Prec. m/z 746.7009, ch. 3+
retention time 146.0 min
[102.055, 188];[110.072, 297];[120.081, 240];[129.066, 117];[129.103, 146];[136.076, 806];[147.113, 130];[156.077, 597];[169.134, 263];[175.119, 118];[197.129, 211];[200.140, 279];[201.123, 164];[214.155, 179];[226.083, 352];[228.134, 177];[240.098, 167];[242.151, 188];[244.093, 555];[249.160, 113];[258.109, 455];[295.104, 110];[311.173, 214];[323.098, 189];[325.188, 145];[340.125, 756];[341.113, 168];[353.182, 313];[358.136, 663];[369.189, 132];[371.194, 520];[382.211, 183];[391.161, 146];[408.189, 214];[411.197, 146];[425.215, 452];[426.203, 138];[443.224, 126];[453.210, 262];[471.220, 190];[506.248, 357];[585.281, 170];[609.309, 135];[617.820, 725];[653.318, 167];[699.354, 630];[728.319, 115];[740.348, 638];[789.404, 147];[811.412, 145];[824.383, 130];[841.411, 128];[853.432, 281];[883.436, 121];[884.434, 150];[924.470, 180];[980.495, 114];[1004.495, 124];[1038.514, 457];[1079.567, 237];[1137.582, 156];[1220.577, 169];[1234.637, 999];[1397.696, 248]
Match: ENNIEQIYPVNAISFHNVH
Estimated probability: 99%
Modifications: none | Formula: C100H148N28O31 | Calculated mass: 2237.0865 Da | Error: -2.5 ppm | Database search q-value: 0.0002 | Neutral mass: 2237.081 Da | Cleavage: one end was not made by the enzyme
Ions assigned: 156.077 y1, 369.189 y3, 506.248 y4, 653.318 y5, 740.348 y6, 853.432 y7, 924.470 y8, 1038.514 y9, 1137.582 y10, 1234.637 y11, 617.820 y11++, 1397.696 y12, 699.354 y12++, 244.093 b2, 358.136 b3, 471.220 b4, 728.319 b6, 841.411 b7, 609.309 y11-NH3++, 811.412 y14-NH3++, 226.083 b2-H2O, 340.125 b3-H2O, 341.113 b3-NH3, 453.210 b4-H2O, 824.383 b7-NH3, 102.055 a1, 443.224 a4, 169.134 internal PV-CO, 197.129 internal PV, 200.140 internal NI-CO, 201.123 internal IS, 214.155 internal QI-CO, 228.134 internal NI, 240.098 internal EQ-H2O, 242.151 internal QI, 258.109 internal EQ, 311.173 internal PVN, 353.182 internal IEQ-H2O, 371.194 internal IEQ, 382.211 internal PVNA, 110.072 immonium H, 120.081 immonium F, 136.076 immonium Y

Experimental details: Sample conditions: organism: Gallus gallus; fraction: high-pH fraction 7. Cleaved with trypsin. Tandem mass spectra were obtained on Q Exactive by means of HCD fragmentation.